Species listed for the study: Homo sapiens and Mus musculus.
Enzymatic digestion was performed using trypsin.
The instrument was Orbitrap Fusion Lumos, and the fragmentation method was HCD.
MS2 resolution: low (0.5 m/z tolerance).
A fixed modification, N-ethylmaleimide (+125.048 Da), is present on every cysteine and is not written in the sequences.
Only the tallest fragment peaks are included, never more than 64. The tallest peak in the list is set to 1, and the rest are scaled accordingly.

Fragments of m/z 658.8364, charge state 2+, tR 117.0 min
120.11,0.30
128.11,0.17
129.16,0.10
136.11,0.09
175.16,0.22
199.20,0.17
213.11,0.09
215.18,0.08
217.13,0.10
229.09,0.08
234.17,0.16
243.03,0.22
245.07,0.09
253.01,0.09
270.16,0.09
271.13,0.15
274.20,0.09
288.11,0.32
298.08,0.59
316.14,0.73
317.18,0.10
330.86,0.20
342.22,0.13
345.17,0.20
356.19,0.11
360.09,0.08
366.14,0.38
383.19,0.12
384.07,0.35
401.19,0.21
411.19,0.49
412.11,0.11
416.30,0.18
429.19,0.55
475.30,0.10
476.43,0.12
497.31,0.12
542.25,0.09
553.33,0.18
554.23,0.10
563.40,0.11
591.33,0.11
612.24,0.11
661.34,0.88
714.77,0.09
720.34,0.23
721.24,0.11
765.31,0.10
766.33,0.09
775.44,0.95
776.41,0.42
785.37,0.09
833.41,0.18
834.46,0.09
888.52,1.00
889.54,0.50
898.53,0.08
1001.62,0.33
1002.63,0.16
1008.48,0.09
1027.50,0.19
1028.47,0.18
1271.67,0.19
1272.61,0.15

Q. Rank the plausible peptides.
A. CSLLDPFAAVR (very high)

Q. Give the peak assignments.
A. 120.11 Imm-F, 175.16 y1, 274.20 y2, 288.11 a2, 298.08 b2-H2O, 316.14 b2, 330.86 y6++, 345.17 y3, 401.19 a3, 411.19 b3-H2O, 412.11 b3-H2O 13C, 416.30 y4, 429.19 b3, 542.25 b4, 563.40 y5, 775.44 y7, 776.41 y7 13C, 888.52 y8, 889.54 y8 13C, 1001.62 y9, 1002.63 y9 13C

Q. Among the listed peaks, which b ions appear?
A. b2, b3 and b4.